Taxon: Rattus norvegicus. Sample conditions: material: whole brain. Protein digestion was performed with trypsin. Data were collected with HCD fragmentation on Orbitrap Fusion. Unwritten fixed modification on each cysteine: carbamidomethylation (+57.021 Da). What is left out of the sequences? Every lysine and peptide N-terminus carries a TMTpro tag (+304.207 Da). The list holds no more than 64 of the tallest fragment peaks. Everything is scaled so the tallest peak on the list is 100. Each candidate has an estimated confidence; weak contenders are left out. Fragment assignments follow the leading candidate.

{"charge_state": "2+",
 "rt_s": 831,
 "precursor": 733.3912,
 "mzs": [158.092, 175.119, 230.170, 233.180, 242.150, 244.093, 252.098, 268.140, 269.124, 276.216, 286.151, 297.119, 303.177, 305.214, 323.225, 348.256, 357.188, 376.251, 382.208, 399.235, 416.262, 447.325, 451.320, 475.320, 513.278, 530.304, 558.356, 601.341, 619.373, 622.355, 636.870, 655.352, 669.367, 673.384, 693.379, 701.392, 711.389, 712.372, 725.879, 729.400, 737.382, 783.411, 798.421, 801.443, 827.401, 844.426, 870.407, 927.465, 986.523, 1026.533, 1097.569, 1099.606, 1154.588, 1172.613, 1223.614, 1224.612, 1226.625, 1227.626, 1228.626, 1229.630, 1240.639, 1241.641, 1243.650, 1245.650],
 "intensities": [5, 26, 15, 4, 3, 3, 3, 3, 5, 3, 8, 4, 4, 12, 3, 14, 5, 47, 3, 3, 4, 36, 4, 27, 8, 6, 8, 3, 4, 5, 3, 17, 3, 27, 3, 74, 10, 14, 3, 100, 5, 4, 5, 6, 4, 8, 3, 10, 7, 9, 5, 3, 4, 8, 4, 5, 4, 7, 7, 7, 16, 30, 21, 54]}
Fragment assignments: y6+ = 729.40; p-CH4SO++ = 701.39; b1+ = 376.25; a2+ = 447.33; b4-CH4SO+ = 673.38; b2+ = 475.32; y1+ = 175.12; y6-NH3+ = 712.37; a1+ = 348.26; whole tag = 305.21; y8-CH4SO+ = 927.47; y9-CH4SO+ = 1026.53; y4-NH3+ = 513.28; y2-NH3+ = 286.15; y7+ = 844.43; b3-CH4SO+ = 558.36; b7-CH4SO+ = 986.52; b5-CH4SO+ = 801.44; y4+ = 530.30; y1-NH3+ = 158.09; b3+ = 622.36; b4+ = 737.38; y2+ = 303.18; y7-NH3+ = 827.40; y3+ = 416.26; y5+ = 601.34; b8-CH4SO+ = 1099.61; y3-NH3+ = 399.24; int LQ = 242.15; int DQ = 244.09
Suggested sequence: AVM(+15.99)DQANLQR
Conf.: 99%
Close rivals: none
Modified residues: oxidation on M3; Monoisotopic mass: 1464.7680 Da; Precursor error: -0.1 ppm; Matched intensity: 64%; Bonds covered: 9 of 9; Protein: Heat shock 70 kDa protein 4L (Hspa4l, F7F2F3); Neutral mass: 1464.768 Da; Order taken from the database: none